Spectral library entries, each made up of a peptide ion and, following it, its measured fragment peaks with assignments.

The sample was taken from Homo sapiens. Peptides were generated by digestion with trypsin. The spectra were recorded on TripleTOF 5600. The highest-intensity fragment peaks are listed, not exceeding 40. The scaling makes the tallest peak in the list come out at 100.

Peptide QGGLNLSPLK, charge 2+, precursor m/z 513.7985
86.10; 24.1 = immonium L/I
167.08; 23.8
201.12; 14.9
243.11; 15.6 = b3
260.20; 13.7 = y2
311.17; 40.5
338.18; 13.3
357.25; 61.6 = y3
403.20; 27.4
408.19; 13.4
444.27; 25.8
444.29; 43.9 = y4
453.22; 23.8 = b5-NH3
473.13; 22.1
496.27; 17.4
504.79; 100.0
536.33; 19.3
557.35; 16.4
557.38; 14.9 = y5
566.30; 26.9 = b6-NH3
573.31; 66.1
573.33; 22.4
599.39; 22.4
603.30; 13.7
634.32; 25.2
636.30; 19.6
652.35; 22.3
671.39; 27.0
671.42; 18.3 = y6
682.38; 15.4
686.41; 17.7
704.32; 20.0
704.37; 15.2
712.36; 16.4
766.37; 13.4
835.33; 13.4
852.43; 13.7
854.46; 13.3
898.51; 13.4
898.55; 21.1 = y9
Chance of being right: 99%

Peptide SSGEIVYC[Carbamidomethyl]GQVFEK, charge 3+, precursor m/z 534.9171
84.04; 23.4 = immonium E-H2O
86.10; 31.1 = immonium L/I
133.04; 30.1 = immonium C(cam)
136.07; 99.7 = immonium Y
173.13; 35.7
187.07; 31.1
201.13; 31.2
225.10; 24.8
300.15; 23.4
346.12; 24.8
361.12; 28.0
361.14; 53.0 = b4
375.23; 48.4
423.23; 44.9 = y3
466.24; 27.6
474.21; 44.9 = b5
474.23; 38.7
488.31; 25.1
488.33; 48.5
489.32; 37.2
515.74; 36.2 = y8++
522.30; 28.4 = y4
545.30; 28.4 = a6
573.29; 53.0 = b6
606.30; 26.0
626.28; 62.0
635.39; 79.5
690.35; 35.1 = y6-NH3
701.82; 46.7
707.35; 82.7
707.38; 100.0 = y6
725.34; 40.0
763.46; 41.7
768.37; 30.6
860.44; 24.7
867.39; 60.9 = y7
867.41; 66.9
868.38; 24.8
1030.43; 34.2
1030.47; 90.3 = y8
Chance of being right: 99%